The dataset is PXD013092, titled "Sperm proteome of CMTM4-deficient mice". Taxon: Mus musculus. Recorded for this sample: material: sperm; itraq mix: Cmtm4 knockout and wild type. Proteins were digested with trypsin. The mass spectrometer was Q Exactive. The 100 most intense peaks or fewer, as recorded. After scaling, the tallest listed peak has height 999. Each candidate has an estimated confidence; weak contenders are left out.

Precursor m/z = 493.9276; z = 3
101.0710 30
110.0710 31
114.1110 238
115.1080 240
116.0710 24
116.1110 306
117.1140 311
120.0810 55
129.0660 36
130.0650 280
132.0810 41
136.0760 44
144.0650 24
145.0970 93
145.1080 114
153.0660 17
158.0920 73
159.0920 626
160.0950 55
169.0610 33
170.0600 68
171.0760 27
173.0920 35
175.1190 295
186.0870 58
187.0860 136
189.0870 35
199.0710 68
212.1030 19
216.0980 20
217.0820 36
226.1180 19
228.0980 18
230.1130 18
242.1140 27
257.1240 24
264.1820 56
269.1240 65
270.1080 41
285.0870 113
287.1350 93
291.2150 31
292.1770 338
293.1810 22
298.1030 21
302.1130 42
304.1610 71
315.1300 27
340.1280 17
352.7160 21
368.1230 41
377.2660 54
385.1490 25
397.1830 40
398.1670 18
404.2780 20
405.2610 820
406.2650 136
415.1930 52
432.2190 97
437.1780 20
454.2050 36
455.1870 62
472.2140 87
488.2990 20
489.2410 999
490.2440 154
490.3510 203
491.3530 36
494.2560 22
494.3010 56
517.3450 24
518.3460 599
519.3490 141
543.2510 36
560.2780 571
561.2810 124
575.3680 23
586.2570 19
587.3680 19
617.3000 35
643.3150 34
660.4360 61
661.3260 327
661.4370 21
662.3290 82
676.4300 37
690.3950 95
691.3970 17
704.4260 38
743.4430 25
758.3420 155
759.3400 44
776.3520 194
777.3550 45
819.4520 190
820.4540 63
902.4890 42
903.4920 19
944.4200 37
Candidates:
1) [+144.1021]-FLIWDTAGQER - 0.99
Modifications: an iTRAQ 4-plex tag on the N-terminus | Bond coverage: 10 of 10 | Observed mass: 1478.761 Da | Residues the ladder does not order: none
Annotated peaks:
immonium Q 101.0710
reporter 114.1110
reporter 115.1080
reporter 116.1110
reporter 117.1140
immonium F 120.0810
internal-AG 129.0660
internal-TA-CO 145.0970
tag ion 145.1080
y1-NH3 158.0920
immonium W 159.0920
immonium W isotope 160.0950
internal-TA 173.0920
y1 175.1190
internal-GQ 186.0870
internal-DT-CO 189.0870
internal-DT-H2O 199.0710
internal-TAG-H2O 212.1030
internal-DT 217.0820
internal-TAG 230.1130
internal-AGQ 257.1240
a1 264.1820
y2-NH3 287.1350
b1 292.1770
b1 isotope 293.1810
internal-WD 302.1130
y2 304.1610
internal-GQE 315.1300
a2 377.2660
b2 405.2610
b2 isotope 406.2650
y3-NH3 415.1930
y3 432.2190
y4-NH3 472.2140
y4 489.2410
y4 isotope 490.2440
a3 490.3510
a3 isotope 491.3530
b3 518.3460
b3 isotope 519.3490
y5-NH3 543.2510
y5 560.2780
y5 isotope 561.2810
y6-H2O 643.3150
y6 661.3260
y6 isotope 662.3290
a4 676.4300
b4 704.4260
y7-H2O 758.3420
y7-H2O isotope 759.3400
y7 776.3520
y7 isotope 777.3550
b5 819.4520
b5 isotope 820.4540
b6-H2O 902.4890
b6-H2O isotope 903.4920
y8-H2O 944.4200